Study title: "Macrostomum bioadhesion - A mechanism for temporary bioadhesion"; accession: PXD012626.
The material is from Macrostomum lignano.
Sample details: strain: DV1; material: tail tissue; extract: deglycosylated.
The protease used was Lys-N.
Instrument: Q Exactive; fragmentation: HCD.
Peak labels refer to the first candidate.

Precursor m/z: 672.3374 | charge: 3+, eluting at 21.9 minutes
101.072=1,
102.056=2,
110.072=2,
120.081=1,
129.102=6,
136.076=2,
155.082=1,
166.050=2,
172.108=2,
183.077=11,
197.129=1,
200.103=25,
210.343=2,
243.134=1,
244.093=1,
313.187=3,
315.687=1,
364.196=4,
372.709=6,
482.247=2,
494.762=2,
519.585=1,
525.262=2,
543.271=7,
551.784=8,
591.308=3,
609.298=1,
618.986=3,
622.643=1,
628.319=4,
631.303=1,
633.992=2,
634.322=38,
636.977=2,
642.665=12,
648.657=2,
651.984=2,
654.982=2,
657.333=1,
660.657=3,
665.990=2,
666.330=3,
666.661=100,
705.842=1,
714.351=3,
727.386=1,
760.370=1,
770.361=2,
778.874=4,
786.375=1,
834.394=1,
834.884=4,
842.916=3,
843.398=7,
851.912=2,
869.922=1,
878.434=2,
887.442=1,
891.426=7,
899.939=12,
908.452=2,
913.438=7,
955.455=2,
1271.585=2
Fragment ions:
- precursor-NH3^3+, 666.661
- b2, 200.103
- y15-NH3^2+, 899.939
- b2-NH3, 183.077
- y9^2+, 551.784
- y14-NH3^2+, 843.398
- y9-NH3^2+, 543.271
- b8, 913.438
- y6^2+, 372.709
- y6-NH3^2+, 364.196
- y13-NH3^2+, 778.874
- y12-NH3^2+, 714.351
- precursor-H2O^3+, 666.330
- b3, 313.187
- y15^2+, 908.452
- b11, 1271.585
- Imm-E, 102.056
- y16^3+, 648.657
- a2, 172.108
- y14^2+, 851.912
- y10^2+, 609.298
- Imm-Q, 101.072
- int(LE), 243.134
- y6-NH3, 727.386
- y2-H2O, 244.093
Sequence: AQLEEARDQTEAVRREN
Confidence: fairly high, 90%
Not ruled out: none close
Calculated monoisotopic mass: 2013.9828 Da
Error: +3.8 ppm
Share of listed intensity explained: 63%
Backbone bonds with an ion: 6 of 16
Precursor neutral mass: 2013.990 Da
Specificity: one end was not made by the enzyme
Order taken from the database: E4-R7, Q9-E11, A12-N17